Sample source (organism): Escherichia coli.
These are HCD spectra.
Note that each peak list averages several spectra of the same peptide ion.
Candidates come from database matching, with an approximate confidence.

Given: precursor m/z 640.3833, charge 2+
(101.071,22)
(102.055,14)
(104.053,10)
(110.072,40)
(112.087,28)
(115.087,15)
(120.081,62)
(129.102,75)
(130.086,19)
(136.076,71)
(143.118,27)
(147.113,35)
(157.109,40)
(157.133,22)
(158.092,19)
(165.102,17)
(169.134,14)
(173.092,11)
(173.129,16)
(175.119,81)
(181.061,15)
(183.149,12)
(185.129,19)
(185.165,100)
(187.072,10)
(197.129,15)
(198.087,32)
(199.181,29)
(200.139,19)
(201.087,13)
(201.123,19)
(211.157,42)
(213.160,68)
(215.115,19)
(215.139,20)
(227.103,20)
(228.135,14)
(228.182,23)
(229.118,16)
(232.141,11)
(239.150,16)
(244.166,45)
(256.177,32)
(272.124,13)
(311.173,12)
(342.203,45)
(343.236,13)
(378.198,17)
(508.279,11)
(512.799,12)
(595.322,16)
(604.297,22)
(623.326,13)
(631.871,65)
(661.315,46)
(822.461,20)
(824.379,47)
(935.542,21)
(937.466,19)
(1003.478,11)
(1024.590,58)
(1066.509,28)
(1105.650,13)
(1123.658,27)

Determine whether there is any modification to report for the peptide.
Modifications to report: none.

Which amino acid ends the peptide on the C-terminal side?
Arginine (R)

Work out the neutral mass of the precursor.
Mass (neutral) 1278.752 Da, computed as (m/z − 1.00728) × 2.

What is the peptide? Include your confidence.
RVPLGNANLIGR
Est. probability: 0.99

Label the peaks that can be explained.
112.087 -> immonium R-NH3, 157.109 -> y(1)-H2O, 158.092 -> y(1)-NH3, 175.119 -> y(1), 215.115 -> y(2)-NH3, 228.182 -> a(2), 232.141 -> y(2), 239.150 -> b(2)-NH3, 256.177 -> b(2), 512.799 -> y(10)++, 631.871 -> precursor-NH3++, 822.461 -> b(8), 935.542 -> b(9), 1024.590 -> y(10), 1105.650 -> b(11), 1123.658 -> y(11)

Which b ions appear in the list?
b2, b8, b9 and b11.

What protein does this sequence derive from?
Multidrug export protein EmrA (emrA, P27303), residues 146 to 157.

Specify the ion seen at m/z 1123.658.
m/z 1123.658: y(11), the last 11 residues (VPLGNANLIGR), charge 1+.